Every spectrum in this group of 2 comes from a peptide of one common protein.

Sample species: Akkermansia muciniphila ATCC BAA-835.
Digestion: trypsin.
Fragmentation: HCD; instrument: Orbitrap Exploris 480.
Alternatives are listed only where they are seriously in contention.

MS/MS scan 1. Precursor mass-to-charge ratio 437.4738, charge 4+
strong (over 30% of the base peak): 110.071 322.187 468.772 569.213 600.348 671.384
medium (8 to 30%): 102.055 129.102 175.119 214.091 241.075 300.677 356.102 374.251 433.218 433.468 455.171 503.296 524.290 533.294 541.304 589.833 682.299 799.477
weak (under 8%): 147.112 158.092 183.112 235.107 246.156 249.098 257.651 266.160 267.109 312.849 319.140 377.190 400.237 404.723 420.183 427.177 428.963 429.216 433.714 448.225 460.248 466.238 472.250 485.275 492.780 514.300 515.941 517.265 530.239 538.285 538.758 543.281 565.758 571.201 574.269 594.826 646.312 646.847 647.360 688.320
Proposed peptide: HCDVNIEHKAPEARK
Assignment confidence: 99%
What each peak is:
- Imm-E, 102.055
- Imm-H, 110.071
- y1-H2O, 129.102
- y1, 147.112
- b2, 241.075
- int(EH-H2O), 249.098
- int(HK), 266.160
- int(EH), 267.109
- y5++, 300.677
- y8+++, 312.849
- b3, 356.102
- y3, 374.251
- a4, 427.177
- prec-NH3++++, 433.218
- prec-NH3++++ M+1, 433.468
- b4, 455.171
- int(EHKA), 466.238
- y8++, 468.772
- y4, 503.296
- y9-H2O++, 524.290
- b9-NH3++, 530.239
- y9++, 533.294
- b10-NH3++, 565.758
- b5, 569.213
- b10++, 574.269
- y10++, 589.833
- y5, 600.348
- y6, 671.384
- b6, 682.299
- y7, 799.477

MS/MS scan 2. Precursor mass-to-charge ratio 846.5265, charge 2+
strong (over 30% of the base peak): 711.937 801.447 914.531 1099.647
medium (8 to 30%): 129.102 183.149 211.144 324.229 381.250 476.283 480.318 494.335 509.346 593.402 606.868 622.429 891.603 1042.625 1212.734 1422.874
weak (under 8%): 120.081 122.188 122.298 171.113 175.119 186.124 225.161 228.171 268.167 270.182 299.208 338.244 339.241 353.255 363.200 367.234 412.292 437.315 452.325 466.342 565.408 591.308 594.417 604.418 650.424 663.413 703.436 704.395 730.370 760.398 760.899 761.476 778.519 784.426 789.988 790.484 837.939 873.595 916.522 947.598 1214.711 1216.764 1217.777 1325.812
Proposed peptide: LGVPLLGKIPLDISTR
Assignment confidence: 99%
What each peak is:
- b2, 171.113
- y1, 175.119
- int(PL-CO), 183.149
- int(GK), 186.124
- int(PL), 211.144
- b3, 270.182
- int(LGK), 299.208
- int(PLL), 324.229
- a4, 339.241
- y3, 363.200
- b4, 367.234
- b8-NH3++, 381.250
- int(LLGK), 412.292
- a5, 452.325
- y4, 476.283
- b5, 480.318
- int(PLLGK), 509.346
- a6, 565.408
- y5, 591.308
- b6, 593.402
- y11++, 606.868
- a7, 622.429
- b7, 650.424
- y12++, 663.413
- y6, 704.395
- y13++, 711.937
- y14++, 761.476
- b8, 778.519
- y7-NH3, 784.426
- y15++, 789.988
- y15++ M+1, 790.484
- y7, 801.447
- b9-H2O, 873.595
- b9, 891.603
- y8, 914.531
- y9, 1042.625
- y10, 1099.647
- y11, 1212.734
- b12, 1216.764
- b12 M+1, 1217.777
- y12, 1325.812
- y13, 1422.874

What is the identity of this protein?
Iron-sulfur cluster carrier protein (Amuc_2037, B2UP76).

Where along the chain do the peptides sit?
HCDVNIEHKAPEARK (78-92), LGVPLLGKIPLDISTR (306-321).

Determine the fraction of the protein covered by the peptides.
A total of 31 of 358 residues (9%).